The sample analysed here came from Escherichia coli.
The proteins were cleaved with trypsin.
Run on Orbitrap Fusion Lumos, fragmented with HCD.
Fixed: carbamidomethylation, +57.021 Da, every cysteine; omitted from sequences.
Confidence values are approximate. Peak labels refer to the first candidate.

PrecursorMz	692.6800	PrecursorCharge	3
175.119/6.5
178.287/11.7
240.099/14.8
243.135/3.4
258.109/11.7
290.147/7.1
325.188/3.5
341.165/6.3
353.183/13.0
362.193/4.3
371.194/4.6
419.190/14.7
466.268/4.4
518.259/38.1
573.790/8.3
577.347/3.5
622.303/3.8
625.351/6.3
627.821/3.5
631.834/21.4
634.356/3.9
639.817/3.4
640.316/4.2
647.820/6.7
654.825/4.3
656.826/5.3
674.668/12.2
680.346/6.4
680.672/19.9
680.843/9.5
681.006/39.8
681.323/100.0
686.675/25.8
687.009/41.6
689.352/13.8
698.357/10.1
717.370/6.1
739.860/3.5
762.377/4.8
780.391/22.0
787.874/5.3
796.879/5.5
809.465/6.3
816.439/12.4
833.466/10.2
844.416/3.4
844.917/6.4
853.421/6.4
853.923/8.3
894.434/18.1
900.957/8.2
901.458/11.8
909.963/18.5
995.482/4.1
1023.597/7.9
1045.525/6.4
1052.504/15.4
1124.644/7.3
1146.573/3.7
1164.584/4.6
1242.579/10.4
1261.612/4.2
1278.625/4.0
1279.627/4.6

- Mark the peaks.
  175.119	y1
290.147	y2
419.190	y3
518.259	y4
681.323	y5
341.165	y5(2+)
780.391	y6
894.434	y7
995.482	y8
1052.504	y9
1242.579	y10
739.860	y12(2+)
796.879	y13(2+)
853.421	y14(2+)
909.963	y15(2+)
258.109	b2
371.194	b3
698.357	b12(2+)
762.377	y6-18
787.874	y13-18(2+)
844.416	y14-18(2+)
900.957	y15-18(2+)
901.458	y15-17(2+)
240.099	b2-18
353.183	b3-18
466.268	b4-18
717.370	b6-18
816.439	b7-18
1164.584	b10-18
1278.625	b11-18
639.817	b11-18(2+)
689.352	b12-18(2+)
686.675	precursor-18(3+)
687.009	precursor-17(3+)
640.316	b11-18(2+)+i
844.917	y14-18(2+)+i
853.923	y14(2+)+i
1279.627	b11-18+i

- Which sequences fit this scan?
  {"EQLLNHVW(kyn)GTNVYVEDR": "90%"}

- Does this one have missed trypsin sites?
  Missed cleavages: none.

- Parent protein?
  Phosphate regulon transcriptional regulatory protein PhoB (phoB, P0AFJ6), residues 177 to 193.